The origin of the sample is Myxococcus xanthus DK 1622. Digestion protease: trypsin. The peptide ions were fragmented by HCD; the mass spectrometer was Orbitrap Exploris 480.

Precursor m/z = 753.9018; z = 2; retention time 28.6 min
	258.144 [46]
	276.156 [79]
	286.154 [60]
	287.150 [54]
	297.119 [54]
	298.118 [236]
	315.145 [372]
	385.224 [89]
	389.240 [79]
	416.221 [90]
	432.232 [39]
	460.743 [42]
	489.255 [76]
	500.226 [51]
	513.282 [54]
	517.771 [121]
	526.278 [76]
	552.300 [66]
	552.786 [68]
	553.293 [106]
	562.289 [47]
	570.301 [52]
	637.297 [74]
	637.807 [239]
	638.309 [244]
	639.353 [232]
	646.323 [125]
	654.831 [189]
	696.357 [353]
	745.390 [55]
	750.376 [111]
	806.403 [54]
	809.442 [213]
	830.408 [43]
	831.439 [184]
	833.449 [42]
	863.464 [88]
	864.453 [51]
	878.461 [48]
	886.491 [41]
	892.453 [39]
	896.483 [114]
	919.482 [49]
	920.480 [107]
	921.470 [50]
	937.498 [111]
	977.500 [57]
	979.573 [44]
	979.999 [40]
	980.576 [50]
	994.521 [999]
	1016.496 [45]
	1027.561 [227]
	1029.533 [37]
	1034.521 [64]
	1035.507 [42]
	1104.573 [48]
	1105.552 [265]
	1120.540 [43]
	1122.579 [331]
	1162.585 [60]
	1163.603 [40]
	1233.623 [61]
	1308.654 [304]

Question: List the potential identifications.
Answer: VVWQGQLGSYLEK
Estimated probability: 99%

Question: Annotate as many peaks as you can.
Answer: [(994.521, "y9+"), (315.145, "int WQ"), (696.357, "y6+"), (1122.579, "y10+"), (1308.654, "y11+"), (1105.552, "y10-NH3+"), (809.442, "y7+"), (654.831, "y11++"), (646.323, "y11-NH3++"), (937.498, "y8+"), (920.480, "y8-NH3+"), (385.224, "b3+"), (276.156, "y2+"), (389.240, "y3+"), (489.255, "y9-NH3++"), (552.786, "y10-H2O++"), (552.300, "y4+"), (286.154, "int VW"), (977.500, "y9-NH3+"), (745.390, "parent-NH3++"), (513.282, "b4+"), (287.150, "int WQ-CO"), (570.301, "b5+"), (500.226, "int WQGQ"), (919.482, "y8-H2O+"), (1104.573, "y10-H2O+"), (258.144, "y2-H2O+"), (460.743, "y8-NH3++")]